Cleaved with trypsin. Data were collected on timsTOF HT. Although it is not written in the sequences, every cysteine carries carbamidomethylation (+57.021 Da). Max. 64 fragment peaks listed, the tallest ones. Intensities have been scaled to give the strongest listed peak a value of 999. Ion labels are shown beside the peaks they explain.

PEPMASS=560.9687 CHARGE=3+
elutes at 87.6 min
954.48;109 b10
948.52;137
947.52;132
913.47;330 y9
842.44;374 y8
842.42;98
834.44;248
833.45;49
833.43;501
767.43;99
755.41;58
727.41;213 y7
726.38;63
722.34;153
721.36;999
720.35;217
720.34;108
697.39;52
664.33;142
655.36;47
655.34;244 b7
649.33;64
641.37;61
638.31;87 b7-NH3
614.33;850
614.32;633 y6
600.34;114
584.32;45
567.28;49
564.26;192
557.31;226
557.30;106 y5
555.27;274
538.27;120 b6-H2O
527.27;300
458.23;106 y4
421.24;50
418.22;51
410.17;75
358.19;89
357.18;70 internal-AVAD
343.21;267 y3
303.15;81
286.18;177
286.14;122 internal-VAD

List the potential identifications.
{"AQAVADVLADLGVDPAR": 0.99}

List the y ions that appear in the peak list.
y3, y4, y5, y6, y7, y8 and y9.